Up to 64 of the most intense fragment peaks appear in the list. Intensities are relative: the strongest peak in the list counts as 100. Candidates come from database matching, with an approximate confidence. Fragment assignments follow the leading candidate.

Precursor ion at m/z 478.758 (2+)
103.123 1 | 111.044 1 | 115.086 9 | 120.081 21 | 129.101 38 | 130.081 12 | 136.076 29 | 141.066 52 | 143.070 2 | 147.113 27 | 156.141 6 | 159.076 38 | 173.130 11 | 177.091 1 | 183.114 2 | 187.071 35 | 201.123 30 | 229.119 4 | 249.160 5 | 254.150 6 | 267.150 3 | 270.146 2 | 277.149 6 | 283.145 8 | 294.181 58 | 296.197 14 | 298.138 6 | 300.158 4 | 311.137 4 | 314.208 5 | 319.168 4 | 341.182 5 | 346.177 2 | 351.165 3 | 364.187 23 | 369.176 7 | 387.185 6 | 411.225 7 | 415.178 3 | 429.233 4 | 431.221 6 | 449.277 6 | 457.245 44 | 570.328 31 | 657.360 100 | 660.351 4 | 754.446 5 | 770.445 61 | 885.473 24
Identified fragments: 147.11 -> y1, 294.18 -> y2, 457.25 -> y3, 570.33 -> y4, 657.36 -> y5, 770.45 -> y6, 885.47 -> y7, 187.07 -> b2, 300.16 -> b3, 387.19 -> b4, 129.10 -> y1-H2O, 369.18 -> b4-H2O, 159.08 -> a2, 173.13 -> internal LS-CO, 183.11 -> internal LS-H2O, 201.12 -> internal LS, 229.12 -> internal DL, 283.15 -> internal YF-CO, 296.20 -> internal LSL-H2O, 311.14 -> internal YF, 314.21 -> internal LSL, 346.18 -> internal SLY-H2O, 364.19 -> internal SLY, 429.23 -> internal DLSL, 120.08 -> imm F, 136.08 -> imm Y
ID: ADLSLYFK, probability 0.99
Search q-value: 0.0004
Precursor neutral mass: 955.501 Da
Cleavage: one end was not made by the enzyme

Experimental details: Enzyme used for proteolysis: trypsin.